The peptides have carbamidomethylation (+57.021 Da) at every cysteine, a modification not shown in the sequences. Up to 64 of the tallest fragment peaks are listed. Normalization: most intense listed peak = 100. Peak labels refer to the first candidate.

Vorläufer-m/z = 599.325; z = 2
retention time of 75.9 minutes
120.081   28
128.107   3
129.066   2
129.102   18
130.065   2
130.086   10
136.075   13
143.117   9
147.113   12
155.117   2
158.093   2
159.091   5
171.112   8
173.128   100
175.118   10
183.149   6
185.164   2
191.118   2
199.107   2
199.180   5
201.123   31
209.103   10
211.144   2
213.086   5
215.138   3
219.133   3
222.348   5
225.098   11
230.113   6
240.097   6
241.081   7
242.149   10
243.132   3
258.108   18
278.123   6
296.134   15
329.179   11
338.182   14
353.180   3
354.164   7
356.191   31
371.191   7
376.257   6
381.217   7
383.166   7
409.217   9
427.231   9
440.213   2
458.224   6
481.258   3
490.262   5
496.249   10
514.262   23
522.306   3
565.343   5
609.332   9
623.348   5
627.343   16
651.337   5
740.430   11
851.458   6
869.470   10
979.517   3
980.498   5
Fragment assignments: 173.128 = a2; 201.123 = b2; 209.103 = internal AH; 215.138 = internal EL-CO; 219.133 = y2; 225.098 = internal HS; 230.113 = internal QE-CO; 240.097 = internal QE-H2O; 242.149 = internal LQ; 243.132 = internal EL; 258.108 = internal QE; 278.123 = internal SAH-H2O; 296.134 = internal SAH; 329.179 = b3; 338.182 = y3-H2O; 353.180 = internal LQE-H2O; 356.191 = y3; 371.191 = internal LQE; 383.166 = internal SAHS; 409.217 = y4-H2O; 427.231 = y4; 440.213 = b4-H2O; 458.224 = b4; 481.258 = b9-H2O++; 490.262 = b9++; 496.249 = y5-H2O; 514.262 = y5; 609.332 = y6-H2O; 627.343 = y6; 740.430 = y7; 851.458 = y8-H2O; 869.470 = y8; 979.517 = b9; 980.498 = y9-NH3
Peptide call: SLQELLSAHSL [0.99]
Elemental formula: C52H88N14O18
Explained intensity: 68%
Bond coverage: 8 of 10
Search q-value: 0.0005
Organism: Mus musculus
Precursor neutral mass: 1196.635 Da
Peptide ends: one end was not made by the enzyme

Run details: The sample was prepared from Mus musculus. Lysis in urea/thiourea/SDS buffer, DTT reduction, IAM alkylation, trypsin digestion; high-pH reversed-phase fractionation into five fractions; Ultimate 3000 nanoLC with Q Exactive HF data-dependent MS/MS. Recorded for this sample: material: male germ cells; fraction: fraction 3. Proteins were subjected to digestion with trypsin. For these measurements the instrument was Q Exactive HF and fragmentation was done by HCD.